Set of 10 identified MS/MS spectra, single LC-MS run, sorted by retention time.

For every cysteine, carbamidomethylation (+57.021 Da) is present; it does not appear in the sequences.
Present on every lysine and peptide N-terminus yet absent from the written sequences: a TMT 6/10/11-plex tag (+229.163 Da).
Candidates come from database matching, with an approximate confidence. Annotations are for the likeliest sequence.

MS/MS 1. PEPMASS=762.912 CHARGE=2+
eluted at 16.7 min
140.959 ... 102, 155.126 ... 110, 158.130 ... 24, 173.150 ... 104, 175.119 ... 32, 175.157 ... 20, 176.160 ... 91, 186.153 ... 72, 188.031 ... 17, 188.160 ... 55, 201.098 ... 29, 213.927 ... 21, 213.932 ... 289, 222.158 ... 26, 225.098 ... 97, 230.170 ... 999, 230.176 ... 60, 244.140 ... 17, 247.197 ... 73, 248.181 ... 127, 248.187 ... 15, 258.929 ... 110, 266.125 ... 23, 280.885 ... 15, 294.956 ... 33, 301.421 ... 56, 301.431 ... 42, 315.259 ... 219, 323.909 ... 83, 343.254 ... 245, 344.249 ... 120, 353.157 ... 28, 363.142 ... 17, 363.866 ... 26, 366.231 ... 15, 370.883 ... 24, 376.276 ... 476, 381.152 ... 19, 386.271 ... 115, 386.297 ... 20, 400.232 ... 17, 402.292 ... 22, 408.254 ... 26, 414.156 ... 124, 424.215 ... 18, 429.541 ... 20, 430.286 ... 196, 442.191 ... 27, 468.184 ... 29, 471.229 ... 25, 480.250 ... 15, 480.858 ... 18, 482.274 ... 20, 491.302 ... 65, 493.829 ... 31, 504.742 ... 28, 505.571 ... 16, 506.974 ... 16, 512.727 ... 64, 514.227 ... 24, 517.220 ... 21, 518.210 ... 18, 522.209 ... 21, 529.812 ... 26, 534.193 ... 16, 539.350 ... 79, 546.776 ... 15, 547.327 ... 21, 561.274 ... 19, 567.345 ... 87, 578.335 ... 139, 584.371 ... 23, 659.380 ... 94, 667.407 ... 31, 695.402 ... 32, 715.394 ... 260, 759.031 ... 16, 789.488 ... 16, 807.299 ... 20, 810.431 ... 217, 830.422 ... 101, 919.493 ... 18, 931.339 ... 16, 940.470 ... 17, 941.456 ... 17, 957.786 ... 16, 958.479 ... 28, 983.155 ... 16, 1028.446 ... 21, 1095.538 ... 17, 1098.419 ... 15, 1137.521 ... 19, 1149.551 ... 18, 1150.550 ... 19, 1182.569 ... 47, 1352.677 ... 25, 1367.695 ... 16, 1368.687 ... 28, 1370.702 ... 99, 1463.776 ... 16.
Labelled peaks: 376.276 [y(1) +K] | 491.302 [y(2) +D] | 578.335 [y(3) +S] | 715.394 [y(4) +H] | 830.422 [y(5) +D] | 958.479 [y(6) +Q] | 1095.538 [y(7) +H] | 1182.569 [y(8) +S] | 343.254 [b(1) +I] | 430.286 [b(2) +S] | 567.345 [b(3) +H] | 695.402 [b(4) +Q] | 810.431 [b(5) +D] | 1149.551 [b(8) +HSD] | 940.470 [y(6)-H2O] | 941.456 [y(6)-NH3] | 471.229 [y(6)-NH3^2+] | 315.259 [a(1)] | 402.292 [a(2)] | 539.350 [a(3)] | 667.407 [a(4)] | 353.157 [int. SHQ] | 381.152 [int. HQD] | 468.184 [int. SHQD] | 518.210 [int. HQDH] | 230.170 [tag ion] | 1150.550 [b(8) isotope]
ID: ISHQDHSDK
Reliability: 0.99
Share of listed intensity explained: 52% | From protein: Citron Rho-interacting kinase (Cit, P49025)

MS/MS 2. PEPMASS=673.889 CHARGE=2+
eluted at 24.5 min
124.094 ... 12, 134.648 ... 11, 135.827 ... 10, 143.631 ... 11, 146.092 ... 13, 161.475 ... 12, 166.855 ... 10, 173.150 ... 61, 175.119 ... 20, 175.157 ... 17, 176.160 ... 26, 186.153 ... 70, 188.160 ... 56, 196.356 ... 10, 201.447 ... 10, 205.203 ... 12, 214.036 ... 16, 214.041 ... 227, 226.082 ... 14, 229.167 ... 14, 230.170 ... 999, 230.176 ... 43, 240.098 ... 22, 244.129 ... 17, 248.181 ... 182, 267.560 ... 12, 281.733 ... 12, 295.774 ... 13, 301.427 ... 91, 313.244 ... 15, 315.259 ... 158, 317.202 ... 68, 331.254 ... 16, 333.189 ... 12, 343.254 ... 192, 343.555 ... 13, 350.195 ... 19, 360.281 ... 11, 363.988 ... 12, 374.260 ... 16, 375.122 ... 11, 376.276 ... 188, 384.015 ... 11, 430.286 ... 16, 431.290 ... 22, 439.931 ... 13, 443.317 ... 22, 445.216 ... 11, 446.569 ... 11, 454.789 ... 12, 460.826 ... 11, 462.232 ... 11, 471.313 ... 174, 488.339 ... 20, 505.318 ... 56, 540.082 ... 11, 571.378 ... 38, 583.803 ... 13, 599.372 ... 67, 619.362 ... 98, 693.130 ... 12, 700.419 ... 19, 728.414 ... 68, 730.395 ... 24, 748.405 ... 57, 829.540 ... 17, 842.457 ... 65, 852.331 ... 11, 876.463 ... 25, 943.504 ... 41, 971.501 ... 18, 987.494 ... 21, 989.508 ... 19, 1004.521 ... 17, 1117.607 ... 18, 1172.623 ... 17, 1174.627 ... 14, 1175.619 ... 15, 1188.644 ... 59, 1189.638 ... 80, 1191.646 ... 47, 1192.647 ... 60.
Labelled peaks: 376.276 [y(1) +K] | 505.318 [y(2) +E] | 619.362 [y(3) +N] | 748.405 [y(4) +E] | 876.463 [y(5) +Q] | 1004.521 [y(6) +Q] | 343.254 [b(1) +L] | 471.313 [b(2) +Q] | 599.372 [b(3) +Q] | 728.414 [b(4) +E] | 842.457 [b(5) +N] | 971.501 [b(6) +E] | 730.395 [y(4)-H2O] | 987.494 [y(6)-NH3] | 315.259 [a(1)] | 443.317 [a(2)] | 571.378 [a(3)] | 700.419 [a(4)] | 943.504 [a(6)] | 230.170 [tag ion]
ID: LQQENEK
Reliability: 0.99
Share of listed intensity explained: 57% | From protein: Leucine zipper transcription factor-like protein 1 (Lztfl1, Q9JHQ5)

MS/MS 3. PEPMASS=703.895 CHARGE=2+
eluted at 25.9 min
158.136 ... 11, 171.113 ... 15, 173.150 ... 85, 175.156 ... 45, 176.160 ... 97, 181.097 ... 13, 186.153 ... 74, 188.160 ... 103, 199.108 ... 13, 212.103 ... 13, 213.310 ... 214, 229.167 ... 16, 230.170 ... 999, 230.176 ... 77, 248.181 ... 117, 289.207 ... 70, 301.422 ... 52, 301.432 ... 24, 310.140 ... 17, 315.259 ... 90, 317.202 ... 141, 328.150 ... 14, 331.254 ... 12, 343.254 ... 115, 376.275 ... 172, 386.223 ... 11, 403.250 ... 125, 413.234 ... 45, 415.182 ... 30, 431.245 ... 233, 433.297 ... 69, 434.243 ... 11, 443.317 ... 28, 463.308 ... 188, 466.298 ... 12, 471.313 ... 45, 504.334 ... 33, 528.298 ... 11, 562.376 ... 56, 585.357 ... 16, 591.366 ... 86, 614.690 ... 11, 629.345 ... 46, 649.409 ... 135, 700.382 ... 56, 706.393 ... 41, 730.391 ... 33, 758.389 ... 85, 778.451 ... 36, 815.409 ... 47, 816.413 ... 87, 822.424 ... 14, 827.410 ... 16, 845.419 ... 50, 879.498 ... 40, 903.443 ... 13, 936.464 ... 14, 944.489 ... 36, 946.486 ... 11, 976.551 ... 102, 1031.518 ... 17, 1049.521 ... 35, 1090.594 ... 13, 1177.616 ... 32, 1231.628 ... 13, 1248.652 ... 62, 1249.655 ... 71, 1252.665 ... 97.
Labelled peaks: 376.275 [y(1) +K] | 463.308 [y(2) +S] | 562.376 [y(3) +V] | 649.409 [y(4) +S] | 778.451 [y(5) +E] | 879.498 [y(6) +T] | 976.551 [y(7) +P] | 1090.594 [y(8) +N] | 317.202 [b(1) +S] | 431.245 [b(2) +N] | 528.298 [b(3) +P] | 629.345 [b(4) +T] | 758.389 [b(5) +E] | 845.419 [b(6) +S] | 944.489 [b(7) +V] | 1031.518 [b(8) +S] | 413.234 [b(2)-H2O] | 827.410 [b(6)-H2O] | 289.207 [a(1)] | 403.250 [a(2)] | 730.391 [a(5)] | 310.140 [int. PTE-H2O] | 328.150 [int. PTE] | 415.182 [int. PTES] | 230.170 [tag ion]
ID: SNPTESVSK
Reliability: 0.90
Share of listed intensity explained: 56% | From protein: Motile sperm domain-containing protein 2 (Mospd2, Q9CWP6)

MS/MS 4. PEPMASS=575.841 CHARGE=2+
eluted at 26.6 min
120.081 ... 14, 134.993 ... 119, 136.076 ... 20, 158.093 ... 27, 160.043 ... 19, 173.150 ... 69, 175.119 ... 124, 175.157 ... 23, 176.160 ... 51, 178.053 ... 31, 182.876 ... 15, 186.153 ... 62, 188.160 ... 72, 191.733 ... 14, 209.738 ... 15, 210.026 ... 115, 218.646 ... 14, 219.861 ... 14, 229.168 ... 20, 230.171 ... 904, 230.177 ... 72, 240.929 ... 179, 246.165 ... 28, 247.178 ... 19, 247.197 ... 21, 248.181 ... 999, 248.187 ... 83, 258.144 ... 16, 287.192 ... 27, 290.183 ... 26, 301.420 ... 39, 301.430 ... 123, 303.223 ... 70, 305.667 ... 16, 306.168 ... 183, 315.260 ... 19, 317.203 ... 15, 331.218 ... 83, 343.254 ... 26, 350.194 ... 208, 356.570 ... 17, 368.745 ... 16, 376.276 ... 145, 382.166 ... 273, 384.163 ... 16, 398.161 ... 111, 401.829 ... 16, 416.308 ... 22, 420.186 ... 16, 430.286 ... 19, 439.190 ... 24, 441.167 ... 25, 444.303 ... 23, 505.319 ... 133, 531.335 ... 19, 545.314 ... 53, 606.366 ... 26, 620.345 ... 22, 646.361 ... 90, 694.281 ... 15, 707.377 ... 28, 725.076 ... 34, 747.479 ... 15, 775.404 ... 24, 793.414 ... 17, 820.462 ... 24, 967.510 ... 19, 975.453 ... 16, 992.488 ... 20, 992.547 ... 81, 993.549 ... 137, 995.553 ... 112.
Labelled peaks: 175.119 [y(1) +R] | 620.345 [y(5)] | 707.377 [y(6) +S] | 331.218 [b(1) +T] | 444.303 [b(2) +I] | 531.335 [b(3) +S] | 820.462 [b(6) +TTS] | 158.093 [y(1)-NH3] | 303.223 [a(1)] | 416.308 [a(2)] | 230.171 [tag ion]
ID: TISTTSRR
Reliability: 0.90
Share of listed intensity explained: 24% | From protein: Cytochrome c oxidase subunit 7A2, mitochondrial (Cox7a2, P48771)

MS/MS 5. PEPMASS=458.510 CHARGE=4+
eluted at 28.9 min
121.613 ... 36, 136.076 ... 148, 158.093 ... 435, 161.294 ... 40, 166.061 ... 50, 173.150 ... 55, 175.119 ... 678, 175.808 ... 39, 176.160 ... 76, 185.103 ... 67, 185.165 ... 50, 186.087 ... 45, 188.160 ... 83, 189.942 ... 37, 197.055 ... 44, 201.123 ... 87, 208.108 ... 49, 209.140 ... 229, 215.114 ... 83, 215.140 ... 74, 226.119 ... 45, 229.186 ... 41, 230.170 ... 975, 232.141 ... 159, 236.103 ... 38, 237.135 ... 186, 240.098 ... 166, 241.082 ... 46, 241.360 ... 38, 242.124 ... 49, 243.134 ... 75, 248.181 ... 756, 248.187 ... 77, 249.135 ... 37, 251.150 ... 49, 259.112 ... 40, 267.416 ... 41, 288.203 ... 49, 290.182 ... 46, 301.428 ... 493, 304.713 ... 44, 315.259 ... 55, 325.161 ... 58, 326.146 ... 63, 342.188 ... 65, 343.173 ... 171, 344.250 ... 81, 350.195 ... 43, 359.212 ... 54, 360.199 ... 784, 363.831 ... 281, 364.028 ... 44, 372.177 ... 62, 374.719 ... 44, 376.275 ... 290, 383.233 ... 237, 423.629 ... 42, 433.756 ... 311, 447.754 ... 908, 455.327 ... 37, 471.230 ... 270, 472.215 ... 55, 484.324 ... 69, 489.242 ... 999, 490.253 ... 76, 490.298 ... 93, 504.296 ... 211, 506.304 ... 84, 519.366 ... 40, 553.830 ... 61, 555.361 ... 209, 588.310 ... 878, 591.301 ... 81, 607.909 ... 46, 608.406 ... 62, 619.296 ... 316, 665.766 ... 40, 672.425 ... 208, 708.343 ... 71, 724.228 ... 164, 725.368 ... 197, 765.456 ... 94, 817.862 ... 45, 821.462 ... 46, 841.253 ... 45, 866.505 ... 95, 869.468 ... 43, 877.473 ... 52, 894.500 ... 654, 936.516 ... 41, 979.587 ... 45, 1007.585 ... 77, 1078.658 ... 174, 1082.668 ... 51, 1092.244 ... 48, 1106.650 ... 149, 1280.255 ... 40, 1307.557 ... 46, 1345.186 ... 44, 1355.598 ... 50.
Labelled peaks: 175.119 [y(1) +R] | 232.141 [y(2) +G] | 360.199 [y(3) +Q] | 489.242 [y(4) +E] | 588.310 [y(5) +V] | 725.368 [y(6) +H] | 765.456 [b(4)] | 383.233 [b(4)^2+] | 894.500 [b(5) +E] | 447.754 [b(5)^2+] | 1007.585 [b(6) +I] | 504.296 [b(6)^2+] | 1106.650 [b(7) +V] | 553.830 [b(7)^2+] | 158.093 [y(1)-NH3] | 215.114 [y(2)-NH3] | 342.188 [y(3)-H2O] | 343.173 [y(3)-NH3] | 471.230 [y(4)-H2O] | 472.215 [y(4)-NH3] | 708.343 [y(6)-NH3] | 506.304 [b(2)-NH3] | 374.719 [b(4)-NH3^2+] | 877.473 [b(5)-NH3] | 866.505 [a(5)] | 979.587 [a(6)] | 1078.658 [a(7)] | 186.087 [int. QG] | 209.140 [int. VH-CO] | 215.140 [int. LE-CO] | 237.135 [int. VH] | 243.134 [int. LE] | 251.150 [int. HL] | 372.177 [int. LEE] | 230.170 [tag ion]
ID: RHLEEIVHVEQGR
Reliability: 0.99
Share of listed intensity explained: 61% | From protein: AMP deaminase 2 (Ampd2, Q9DBT5)

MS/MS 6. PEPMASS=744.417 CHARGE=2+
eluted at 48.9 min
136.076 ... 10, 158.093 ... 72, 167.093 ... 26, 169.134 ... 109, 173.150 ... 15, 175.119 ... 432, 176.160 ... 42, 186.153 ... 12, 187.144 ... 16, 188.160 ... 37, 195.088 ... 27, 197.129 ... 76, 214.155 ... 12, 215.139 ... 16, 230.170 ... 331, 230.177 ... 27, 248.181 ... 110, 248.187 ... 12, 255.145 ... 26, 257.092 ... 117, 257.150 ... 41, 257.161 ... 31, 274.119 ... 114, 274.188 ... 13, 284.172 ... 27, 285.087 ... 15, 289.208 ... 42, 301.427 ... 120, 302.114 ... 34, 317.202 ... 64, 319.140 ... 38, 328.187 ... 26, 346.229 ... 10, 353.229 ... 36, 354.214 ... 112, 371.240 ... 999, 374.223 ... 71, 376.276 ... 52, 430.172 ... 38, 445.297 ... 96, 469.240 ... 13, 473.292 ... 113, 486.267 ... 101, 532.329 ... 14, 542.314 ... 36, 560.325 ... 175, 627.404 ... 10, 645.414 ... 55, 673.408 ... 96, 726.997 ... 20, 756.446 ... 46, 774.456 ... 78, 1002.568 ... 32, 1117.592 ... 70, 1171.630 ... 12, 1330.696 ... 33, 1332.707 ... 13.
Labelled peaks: 175.119 [y(1) +R] | 274.188 [y(2) +V] | 371.240 [y(3) +P] | 486.267 [y(4) +D] | 1171.630 [y(11)] | 317.202 [b(1) +S] | 374.223 [b(2) +G] | 473.292 [b(3) +V] | 560.325 [b(4) +S] | 673.408 [b(5) +I] | 774.456 [b(6) +T] | 1002.568 [b(8) +ID] | 1117.592 [b(9) +D] | 158.093 [y(1)-NH3] | 257.161 [y(2)-NH3] | 353.229 [y(3)-H2O] | 354.214 [y(3)-NH3] | 469.240 [y(4)-NH3] | 542.314 [b(4)-H2O] | 756.446 [b(6)-H2O] | 289.208 [a(1)] | 346.229 [a(2)] | 445.297 [a(3)] | 532.329 [a(4)] | 645.414 [a(5)] | 169.134 [int. PV-CO] | 187.144 [int. IT-CO] | 197.129 [int. PV] | 215.139 [int. IT] | 230.170 [tag ion]
ID: SGVSITIDDPVR
Reliability: 0.99
Share of listed intensity explained: 76% | From protein: Apoptotic chromatin condensation inducer in the nucleus (Acin1, Q9JIX8)

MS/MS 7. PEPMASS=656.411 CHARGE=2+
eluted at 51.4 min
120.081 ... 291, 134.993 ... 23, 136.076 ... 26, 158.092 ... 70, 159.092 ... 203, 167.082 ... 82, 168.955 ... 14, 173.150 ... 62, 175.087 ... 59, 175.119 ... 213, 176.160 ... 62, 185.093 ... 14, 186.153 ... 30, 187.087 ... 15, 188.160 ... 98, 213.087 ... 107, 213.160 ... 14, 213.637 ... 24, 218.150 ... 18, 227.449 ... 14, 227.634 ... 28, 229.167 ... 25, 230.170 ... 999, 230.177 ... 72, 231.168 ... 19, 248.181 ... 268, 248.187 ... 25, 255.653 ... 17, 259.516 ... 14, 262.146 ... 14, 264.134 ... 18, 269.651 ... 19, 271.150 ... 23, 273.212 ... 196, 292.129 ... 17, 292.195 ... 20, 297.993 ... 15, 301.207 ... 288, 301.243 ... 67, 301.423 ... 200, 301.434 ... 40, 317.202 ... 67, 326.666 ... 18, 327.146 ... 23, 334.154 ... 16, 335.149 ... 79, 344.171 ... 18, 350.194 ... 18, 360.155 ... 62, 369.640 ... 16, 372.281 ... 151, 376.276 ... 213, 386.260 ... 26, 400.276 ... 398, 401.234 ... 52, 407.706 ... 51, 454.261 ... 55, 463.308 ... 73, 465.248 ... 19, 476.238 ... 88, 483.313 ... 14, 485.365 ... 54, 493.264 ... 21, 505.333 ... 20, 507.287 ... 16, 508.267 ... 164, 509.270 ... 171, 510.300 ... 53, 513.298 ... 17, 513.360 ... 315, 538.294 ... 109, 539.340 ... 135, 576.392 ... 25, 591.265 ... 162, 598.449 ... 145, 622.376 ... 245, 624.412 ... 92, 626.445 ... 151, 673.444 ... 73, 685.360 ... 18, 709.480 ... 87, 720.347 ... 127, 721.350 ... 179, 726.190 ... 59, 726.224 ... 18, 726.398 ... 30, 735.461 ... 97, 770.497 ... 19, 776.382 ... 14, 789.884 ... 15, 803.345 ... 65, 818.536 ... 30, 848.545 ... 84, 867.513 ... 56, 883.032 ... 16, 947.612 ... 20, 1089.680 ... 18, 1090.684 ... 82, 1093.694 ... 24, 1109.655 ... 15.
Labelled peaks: 376.276 [y(1) +K] | 539.340 [y(2) +Y] | 301.207 [b(1) +A] | 400.276 [b(2) +V] | 513.360 [b(3) +L] | 626.445 [b(4) +I] | 622.376 [y(3)-CH4SO] | 735.461 [y(4)-CH4SO] | 848.545 [y(5)-CH4SO] | 947.612 [y(6)-CH4SO] | 709.480 [b(5)-CH4SO] | 273.212 [a(1)] | 372.281 [a(2)] | 485.365 [a(3)] | 598.449 [a(4)] | 624.412 [parent-CH4SO^2+] | 136.076 [Y immonium] | 230.170 [tag ion]
ID: AVLIM[+15.9949]YK
Reliability: 0.98
Share of listed intensity explained: 44% | From protein: AP-3 complex subunit delta-1 (Ap3d1, O54774)
Further peaks fit a co-eluting peptide: MDDPDFWR, 2+, precursor 655.81. Ions: 175.119 [y(1)] | 476.238 [b(2)] | 508.267 [y(3)] | 591.265 [b(3)] | 720.347 [y(5)] | 803.345 [b(5)]

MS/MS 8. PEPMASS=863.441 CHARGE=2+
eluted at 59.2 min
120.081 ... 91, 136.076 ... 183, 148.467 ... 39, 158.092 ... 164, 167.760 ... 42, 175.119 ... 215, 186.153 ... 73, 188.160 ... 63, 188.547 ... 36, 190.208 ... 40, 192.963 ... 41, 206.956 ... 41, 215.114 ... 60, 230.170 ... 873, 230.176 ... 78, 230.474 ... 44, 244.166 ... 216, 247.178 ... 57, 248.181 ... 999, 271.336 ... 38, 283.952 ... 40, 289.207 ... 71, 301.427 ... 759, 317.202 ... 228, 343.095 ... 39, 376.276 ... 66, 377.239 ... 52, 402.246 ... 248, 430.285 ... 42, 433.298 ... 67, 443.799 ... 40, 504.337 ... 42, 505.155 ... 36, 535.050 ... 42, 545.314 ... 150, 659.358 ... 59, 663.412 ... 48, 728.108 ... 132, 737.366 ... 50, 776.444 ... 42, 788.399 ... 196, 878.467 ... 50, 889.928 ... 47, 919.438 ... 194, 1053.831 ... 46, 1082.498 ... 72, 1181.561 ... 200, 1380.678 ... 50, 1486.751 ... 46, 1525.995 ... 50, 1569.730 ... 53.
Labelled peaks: 175.119 [y(1) +R] | 402.246 [y(4) +GLG] | 1181.561 [y(10)] | 317.202 [b(1) +S] | 430.285 [b(2) +L] | 545.314 [b(3) +D] | 659.358 [b(4) +N] | 788.399 [b(5) +E] | 919.438 [b(6) +M] | 1082.498 [b(7) +Y] | 158.092 [y(1)-NH3] | 215.114 [y(2)-NH3] | 289.207 [a(1)] | 136.076 [Y immonium] | 230.170 [tag ion]
ID: SLDNEMYLEGLGR
Reliability: 0.99
Share of listed intensity explained: 44% | From protein: Centriole and centriolar satellite protein OFD1 (Ofd1, Q80Z25)

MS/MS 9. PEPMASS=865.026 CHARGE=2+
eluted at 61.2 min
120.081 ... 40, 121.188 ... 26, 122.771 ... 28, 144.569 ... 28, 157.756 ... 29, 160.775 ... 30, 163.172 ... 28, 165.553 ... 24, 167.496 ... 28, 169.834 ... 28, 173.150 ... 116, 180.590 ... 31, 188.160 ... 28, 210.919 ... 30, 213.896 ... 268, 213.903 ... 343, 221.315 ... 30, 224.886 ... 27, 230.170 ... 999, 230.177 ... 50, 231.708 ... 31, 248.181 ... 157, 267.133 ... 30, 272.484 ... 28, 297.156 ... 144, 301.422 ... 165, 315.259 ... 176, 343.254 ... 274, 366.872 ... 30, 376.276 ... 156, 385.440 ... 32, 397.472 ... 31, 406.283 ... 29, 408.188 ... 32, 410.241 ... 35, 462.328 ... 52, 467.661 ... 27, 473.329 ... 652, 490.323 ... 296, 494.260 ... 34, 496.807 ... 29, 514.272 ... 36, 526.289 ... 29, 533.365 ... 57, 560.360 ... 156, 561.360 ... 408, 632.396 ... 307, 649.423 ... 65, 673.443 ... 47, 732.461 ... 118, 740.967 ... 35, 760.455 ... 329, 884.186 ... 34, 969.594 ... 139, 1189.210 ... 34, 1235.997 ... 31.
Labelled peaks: 376.276 [y(1) +K] | 473.329 [y(2) +P] | 560.360 [y(3) +S] | 673.443 [y(4) +L] | 969.594 [y(7) +PAQ] | 343.254 [b(1) +L] | 490.323 [b(2) +F] | 561.360 [b(3) +A] | 632.396 [b(4) +A] | 760.455 [b(5) +Q] | 315.259 [a(1)] | 462.328 [a(2)] | 533.365 [a(3)] | 732.461 [a(5)] | 297.156 [int. AQP] | 410.241 [int. PAQL] | 120.081 [F immonium] | 230.170 [tag ion]
ID: LFAAQPAQLSPK
Reliability: 0.99
Share of listed intensity explained: 68% | From protein: Pleckstrin homology domain-containing family H member 1 (Plekhh1, Q80TI1)

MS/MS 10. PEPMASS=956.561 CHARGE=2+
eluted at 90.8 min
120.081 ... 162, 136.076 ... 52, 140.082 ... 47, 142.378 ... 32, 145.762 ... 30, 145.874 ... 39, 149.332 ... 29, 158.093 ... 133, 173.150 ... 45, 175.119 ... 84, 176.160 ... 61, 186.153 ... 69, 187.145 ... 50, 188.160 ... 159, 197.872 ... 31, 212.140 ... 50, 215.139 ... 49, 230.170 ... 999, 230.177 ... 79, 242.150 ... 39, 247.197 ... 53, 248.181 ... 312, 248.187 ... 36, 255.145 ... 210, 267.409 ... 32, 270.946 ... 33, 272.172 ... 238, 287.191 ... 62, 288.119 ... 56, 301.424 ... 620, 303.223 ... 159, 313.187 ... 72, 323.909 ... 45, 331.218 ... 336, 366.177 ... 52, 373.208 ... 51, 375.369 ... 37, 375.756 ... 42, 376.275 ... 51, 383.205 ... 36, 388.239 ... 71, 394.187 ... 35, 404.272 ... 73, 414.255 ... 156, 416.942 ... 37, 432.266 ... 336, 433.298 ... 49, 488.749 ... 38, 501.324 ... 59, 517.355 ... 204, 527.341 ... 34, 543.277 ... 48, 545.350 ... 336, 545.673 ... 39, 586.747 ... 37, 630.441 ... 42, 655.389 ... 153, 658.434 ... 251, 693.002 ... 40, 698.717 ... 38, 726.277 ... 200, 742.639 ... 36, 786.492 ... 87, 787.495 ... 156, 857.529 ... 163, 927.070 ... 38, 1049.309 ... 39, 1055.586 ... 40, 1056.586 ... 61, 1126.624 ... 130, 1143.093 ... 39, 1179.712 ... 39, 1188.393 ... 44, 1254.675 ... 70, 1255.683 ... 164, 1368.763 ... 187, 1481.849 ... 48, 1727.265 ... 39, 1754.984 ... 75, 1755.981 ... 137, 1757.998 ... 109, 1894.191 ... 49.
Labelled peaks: 175.119 [y(1) +R] | 272.172 [y(2) +P] | 655.389 [y(6)] | 1055.586 [y(10)] | 1126.624 [y(11) +A] | 1254.675 [y(12) +Q] | 331.218 [b(1) +T] | 432.266 [b(2) +T] | 545.350 [b(3) +L] | 658.434 [b(4) +I] | 786.492 [b(5) +Q] | 857.529 [b(6) +A] | 158.093 [y(1)-NH3] | 255.145 [y(2)-NH3] | 383.205 [y(3)-NH3] | 414.255 [b(2)-H2O] | 527.341 [b(3)-H2O] | 303.223 [a(1)] | 404.272 [a(2)] | 517.355 [a(3)] | 630.441 [a(4)] | 288.119 [int. TGE] | 313.187 [int. IQA] | 230.170 [tag ion]
ID: TTLIQALTGEAALQPR
Reliability: 0.99
Share of listed intensity explained: 50% | From protein: Putative GTP-binding protein 6 (Gtpbp6, Q3U6U5)

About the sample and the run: Sample organism: Mus musculus. The sample: run type: fraction series; material: hippocampus; time: 12 months of age; extract: RIPA-insoluble fraction (8 M urea, 2% SDS); tmt mix: wild type and N40K transgenic; fraction: 36. Peptides were produced with trypsin as the protease. Setup: Q Exactive HF, HCD.